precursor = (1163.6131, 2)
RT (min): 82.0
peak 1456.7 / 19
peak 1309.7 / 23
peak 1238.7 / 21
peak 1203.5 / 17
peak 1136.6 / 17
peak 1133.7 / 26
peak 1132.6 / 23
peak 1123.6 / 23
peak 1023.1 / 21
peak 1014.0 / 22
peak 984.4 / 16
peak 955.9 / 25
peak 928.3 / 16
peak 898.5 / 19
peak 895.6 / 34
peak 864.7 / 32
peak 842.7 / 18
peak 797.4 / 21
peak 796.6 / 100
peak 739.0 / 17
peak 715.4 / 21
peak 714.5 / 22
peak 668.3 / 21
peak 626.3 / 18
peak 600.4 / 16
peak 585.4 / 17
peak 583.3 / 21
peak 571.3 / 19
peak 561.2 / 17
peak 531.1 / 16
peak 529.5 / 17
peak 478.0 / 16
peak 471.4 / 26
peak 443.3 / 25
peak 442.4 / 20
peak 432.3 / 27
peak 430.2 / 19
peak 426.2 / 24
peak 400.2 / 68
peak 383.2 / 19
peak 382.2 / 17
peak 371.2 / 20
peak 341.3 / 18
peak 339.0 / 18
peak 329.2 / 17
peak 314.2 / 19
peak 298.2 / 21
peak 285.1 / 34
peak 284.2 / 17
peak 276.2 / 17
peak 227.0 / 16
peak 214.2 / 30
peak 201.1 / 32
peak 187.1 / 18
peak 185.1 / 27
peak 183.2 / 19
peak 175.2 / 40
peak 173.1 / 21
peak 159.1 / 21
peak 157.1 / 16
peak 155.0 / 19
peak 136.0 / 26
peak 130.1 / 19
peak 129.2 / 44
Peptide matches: {"AAAAWKDGVFADEVVPVSIPQR": "secure"}
Formula: C106H164N28O31 | Share of listed intensity explained: 44% | Protein's organism: Mycolicibacterium smegmatis | Residues whose order the peaks leave open: G8-V9, E13-V14, P16-V17, S18-I19, P20-Q21
Ion assignments: 796.6 = y7 | 400.2 = y3 | 175.2 = y1 | 895.6 = y8 | 285.1 = b4 | 864.7 = y16^2 | 214.2 = b3 | 471.4 = b5 | 443.3 = a5 | 1309.7 = y12 | 1123.6 = y10 | 714.5 = b7 | 1238.7 = y11 | 797.4 = y7 iso1 | 583.3 = y5-NH3 | 159.1 = immonium W | 383.2 = y3-NH3 | 571.3 = a6 | 1456.7 = y13 | 382.2 = y3-H2O | 1203.5 = b12 | 600.4 = y5 | 157.1 = y1-H2O

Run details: The sample under study is from Mycolicibacterium smegmatis. Conditions of this sample: material: whole cells; medium: Middlebrook 7H9; time: mid-exponential phase (OD600 0.8); genotype: wild type. Enzyme used for proteolysis: trypsin. Spectra from Orbitrap Fusion. Fragment tolerance: 0.5 m/z.